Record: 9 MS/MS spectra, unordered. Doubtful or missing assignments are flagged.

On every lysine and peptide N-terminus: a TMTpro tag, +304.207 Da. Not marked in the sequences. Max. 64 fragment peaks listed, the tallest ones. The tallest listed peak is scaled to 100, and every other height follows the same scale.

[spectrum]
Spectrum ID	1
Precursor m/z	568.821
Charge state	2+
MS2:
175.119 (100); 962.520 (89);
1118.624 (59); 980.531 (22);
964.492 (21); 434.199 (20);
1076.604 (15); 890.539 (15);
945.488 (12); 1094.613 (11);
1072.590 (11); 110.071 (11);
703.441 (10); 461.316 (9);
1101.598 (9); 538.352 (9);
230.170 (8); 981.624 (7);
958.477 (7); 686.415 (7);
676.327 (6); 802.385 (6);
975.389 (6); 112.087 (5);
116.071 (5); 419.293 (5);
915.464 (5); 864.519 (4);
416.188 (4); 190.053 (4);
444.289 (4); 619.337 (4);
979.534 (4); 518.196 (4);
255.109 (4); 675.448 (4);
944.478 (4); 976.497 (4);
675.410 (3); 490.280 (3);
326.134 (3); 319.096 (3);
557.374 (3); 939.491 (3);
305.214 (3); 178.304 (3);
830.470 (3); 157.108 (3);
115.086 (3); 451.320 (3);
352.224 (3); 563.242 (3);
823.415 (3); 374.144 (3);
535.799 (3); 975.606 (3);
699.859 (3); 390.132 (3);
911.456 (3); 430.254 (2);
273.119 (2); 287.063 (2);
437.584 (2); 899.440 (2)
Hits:
1) RLESGDR: 65%
Peak annotations:
mz,ion
112.087,imm(R-NH3)
157.108,y1-H2O
175.119,y1
273.119,y2-NH3
305.214,whole tag
416.188,y4-H2O
434.199,y4
461.316,b1
557.374,b2-NH3
563.242,y5
675.448,a3
676.327,y6
686.415,b3-NH3
703.441,b3
830.470,b5-NH3
945.488,b6-NH3
962.520,b6

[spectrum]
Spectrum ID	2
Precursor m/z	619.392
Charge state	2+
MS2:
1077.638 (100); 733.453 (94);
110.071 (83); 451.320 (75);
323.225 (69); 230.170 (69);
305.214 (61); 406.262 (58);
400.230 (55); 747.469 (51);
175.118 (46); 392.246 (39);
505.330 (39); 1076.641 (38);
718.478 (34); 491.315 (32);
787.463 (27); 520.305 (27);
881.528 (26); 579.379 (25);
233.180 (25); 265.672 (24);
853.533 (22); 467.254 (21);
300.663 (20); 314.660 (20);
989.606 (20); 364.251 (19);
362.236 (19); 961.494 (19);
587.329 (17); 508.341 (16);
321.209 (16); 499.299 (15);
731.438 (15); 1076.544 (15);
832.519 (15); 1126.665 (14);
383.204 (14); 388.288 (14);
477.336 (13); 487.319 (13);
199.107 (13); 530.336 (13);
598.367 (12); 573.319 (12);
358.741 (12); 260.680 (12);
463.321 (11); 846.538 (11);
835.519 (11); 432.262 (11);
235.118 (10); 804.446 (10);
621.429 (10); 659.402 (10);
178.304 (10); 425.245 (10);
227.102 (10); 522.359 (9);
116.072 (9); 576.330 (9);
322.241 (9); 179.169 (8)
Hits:
1) TVPGGAK: 65%
Peak annotations:
mz,ion
305.214,whole tag
406.262,b1
451.320,y1
477.336,a2
487.319,b2-H2O
505.330,b2
522.359,y2
579.379,y3
659.402,b4
733.453,y5
787.463,b6
832.519,y6

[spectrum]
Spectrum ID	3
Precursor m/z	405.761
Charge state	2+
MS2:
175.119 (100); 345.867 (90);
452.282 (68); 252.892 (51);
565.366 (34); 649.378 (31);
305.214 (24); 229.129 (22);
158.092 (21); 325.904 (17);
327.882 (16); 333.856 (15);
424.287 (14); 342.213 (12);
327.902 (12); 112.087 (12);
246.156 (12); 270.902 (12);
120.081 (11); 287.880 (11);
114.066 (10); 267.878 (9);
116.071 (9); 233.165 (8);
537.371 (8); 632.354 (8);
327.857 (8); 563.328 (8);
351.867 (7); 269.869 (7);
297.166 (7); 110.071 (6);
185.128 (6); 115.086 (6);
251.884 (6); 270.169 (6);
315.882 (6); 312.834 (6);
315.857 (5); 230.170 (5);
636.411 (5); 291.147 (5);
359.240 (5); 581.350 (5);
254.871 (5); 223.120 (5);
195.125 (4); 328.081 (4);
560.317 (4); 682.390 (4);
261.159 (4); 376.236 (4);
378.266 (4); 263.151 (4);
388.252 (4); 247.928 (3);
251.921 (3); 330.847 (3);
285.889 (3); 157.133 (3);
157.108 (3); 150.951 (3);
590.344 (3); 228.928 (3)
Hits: none found

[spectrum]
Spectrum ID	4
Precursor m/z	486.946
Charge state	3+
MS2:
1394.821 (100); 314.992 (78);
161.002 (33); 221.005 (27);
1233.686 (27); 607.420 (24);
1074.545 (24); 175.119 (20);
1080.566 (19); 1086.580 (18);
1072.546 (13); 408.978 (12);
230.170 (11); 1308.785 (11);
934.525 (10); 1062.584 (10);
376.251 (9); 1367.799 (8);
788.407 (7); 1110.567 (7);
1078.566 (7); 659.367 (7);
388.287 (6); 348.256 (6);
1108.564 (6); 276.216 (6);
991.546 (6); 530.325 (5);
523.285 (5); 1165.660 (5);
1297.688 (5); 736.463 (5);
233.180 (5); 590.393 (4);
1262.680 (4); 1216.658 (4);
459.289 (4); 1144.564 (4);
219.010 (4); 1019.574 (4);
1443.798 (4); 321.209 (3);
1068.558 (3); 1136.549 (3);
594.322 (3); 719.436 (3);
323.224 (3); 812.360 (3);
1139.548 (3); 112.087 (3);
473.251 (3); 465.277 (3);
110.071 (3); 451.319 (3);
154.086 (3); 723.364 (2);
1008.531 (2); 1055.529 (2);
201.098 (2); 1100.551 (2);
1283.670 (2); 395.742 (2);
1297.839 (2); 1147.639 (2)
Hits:
1) AM[+15.9949]AEEKR: 90%
Species: Mus musculus
Peak annotations:
mz,ion
112.087,imm(R-NH3)
175.119,y1
348.256,a1
376.251,b1
459.289,b2-CH4SO
523.285,b2
530.325,b3-CH4SO
590.393,y2-NH3
594.322,b3
607.420,y2
659.367,b4-CH4SO
719.436,y3-NH3
723.364,b4
736.463,y3
788.407,b5-CH4SO
1019.574,y6-CH4SO

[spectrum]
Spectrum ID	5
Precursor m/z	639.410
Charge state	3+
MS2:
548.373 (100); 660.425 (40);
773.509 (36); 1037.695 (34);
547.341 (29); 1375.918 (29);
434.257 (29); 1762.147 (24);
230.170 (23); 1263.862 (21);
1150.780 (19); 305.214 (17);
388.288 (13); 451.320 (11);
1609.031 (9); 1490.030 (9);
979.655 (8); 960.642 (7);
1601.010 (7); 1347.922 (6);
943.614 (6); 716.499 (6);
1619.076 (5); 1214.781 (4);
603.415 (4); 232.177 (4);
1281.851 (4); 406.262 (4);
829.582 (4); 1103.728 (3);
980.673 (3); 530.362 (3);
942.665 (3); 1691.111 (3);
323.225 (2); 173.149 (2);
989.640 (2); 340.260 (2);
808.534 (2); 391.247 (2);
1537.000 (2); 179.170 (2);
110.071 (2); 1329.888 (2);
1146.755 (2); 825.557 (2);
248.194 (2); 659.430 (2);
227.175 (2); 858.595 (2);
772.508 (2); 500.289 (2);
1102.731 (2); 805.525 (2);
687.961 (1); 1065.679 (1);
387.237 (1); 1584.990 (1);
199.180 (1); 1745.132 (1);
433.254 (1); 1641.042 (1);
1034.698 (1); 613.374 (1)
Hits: unidentified

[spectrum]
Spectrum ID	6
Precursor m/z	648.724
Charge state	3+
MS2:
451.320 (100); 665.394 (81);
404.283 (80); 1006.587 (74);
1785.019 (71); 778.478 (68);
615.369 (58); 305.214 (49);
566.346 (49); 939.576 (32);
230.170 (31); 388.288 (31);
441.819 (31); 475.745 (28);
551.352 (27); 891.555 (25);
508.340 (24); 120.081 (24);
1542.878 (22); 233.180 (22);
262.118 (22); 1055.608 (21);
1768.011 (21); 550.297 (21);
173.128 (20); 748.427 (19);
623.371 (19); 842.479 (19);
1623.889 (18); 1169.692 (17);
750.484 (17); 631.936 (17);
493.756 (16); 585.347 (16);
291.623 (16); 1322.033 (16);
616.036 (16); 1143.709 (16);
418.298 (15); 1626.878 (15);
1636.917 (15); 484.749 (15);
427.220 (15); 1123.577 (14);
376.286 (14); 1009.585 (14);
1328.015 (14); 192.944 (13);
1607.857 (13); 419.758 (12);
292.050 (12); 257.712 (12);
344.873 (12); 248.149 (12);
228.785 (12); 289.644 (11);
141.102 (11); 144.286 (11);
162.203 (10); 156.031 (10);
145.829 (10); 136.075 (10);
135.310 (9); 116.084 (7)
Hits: none found

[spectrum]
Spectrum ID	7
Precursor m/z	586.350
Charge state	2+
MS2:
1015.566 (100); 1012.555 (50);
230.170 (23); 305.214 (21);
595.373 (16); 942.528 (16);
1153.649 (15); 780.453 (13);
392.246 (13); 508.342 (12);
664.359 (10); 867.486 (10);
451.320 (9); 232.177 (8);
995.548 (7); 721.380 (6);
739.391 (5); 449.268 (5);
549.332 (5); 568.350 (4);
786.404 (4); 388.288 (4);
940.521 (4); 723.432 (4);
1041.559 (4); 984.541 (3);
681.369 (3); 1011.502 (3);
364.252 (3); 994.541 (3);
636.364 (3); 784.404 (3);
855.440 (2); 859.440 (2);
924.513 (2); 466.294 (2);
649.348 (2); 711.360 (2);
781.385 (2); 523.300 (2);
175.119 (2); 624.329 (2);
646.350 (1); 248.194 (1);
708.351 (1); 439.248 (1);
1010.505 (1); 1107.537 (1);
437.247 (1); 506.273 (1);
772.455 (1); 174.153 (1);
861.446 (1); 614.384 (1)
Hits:
1) SGAGSGK: 65%
Peak annotations:
mz,ion
305.214,whole tag
364.252,a1
392.246,b1
449.268,b2
451.320,y1
508.342,y2
595.373,y3
636.364,a5
646.350,b5-H2O
664.359,b5
721.380,b6
723.432,y5
780.453,y6

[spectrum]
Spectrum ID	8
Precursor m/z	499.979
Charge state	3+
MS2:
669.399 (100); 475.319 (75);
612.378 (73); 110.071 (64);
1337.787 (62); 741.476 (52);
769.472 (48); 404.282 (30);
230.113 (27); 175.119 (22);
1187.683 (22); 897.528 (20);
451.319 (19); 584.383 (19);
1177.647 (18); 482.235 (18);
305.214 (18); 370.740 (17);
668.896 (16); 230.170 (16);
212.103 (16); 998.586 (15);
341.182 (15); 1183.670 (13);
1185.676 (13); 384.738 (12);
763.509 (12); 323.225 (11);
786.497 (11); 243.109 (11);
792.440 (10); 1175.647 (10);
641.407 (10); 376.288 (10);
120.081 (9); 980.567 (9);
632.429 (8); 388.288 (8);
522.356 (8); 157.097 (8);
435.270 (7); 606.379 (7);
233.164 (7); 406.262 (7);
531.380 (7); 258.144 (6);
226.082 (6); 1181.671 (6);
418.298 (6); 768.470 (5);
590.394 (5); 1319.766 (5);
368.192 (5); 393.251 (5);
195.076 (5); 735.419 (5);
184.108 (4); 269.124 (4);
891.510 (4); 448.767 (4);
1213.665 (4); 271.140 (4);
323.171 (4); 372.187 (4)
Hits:
1) TLSEGVKR: 85%
Peak annotations:
mz,ion
175.119,y1
305.214,whole tag
406.262,b1
590.394,y2-NH3
606.379,b3
735.419,b4
763.509,y4
792.440,b5
891.510,b6

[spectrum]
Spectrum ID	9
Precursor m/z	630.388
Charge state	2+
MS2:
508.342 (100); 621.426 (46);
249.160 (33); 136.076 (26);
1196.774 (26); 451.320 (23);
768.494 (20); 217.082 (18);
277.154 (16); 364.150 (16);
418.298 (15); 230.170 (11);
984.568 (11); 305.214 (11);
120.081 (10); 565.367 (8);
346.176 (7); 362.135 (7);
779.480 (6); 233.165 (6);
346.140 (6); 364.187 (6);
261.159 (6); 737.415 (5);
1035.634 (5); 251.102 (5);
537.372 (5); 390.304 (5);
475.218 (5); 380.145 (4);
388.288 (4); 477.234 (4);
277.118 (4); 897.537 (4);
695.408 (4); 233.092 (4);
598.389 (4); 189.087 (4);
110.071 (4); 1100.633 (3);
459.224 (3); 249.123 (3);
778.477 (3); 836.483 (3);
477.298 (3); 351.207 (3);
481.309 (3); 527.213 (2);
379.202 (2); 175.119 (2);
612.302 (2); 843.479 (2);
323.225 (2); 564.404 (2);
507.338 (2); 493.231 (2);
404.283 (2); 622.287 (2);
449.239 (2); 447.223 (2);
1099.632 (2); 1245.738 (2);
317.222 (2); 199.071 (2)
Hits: no reliable match

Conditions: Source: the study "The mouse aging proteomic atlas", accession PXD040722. Organism: Mus musculus. Protease for the digest: trypsin. The instrument used was Orbitrap Fusion Lumos.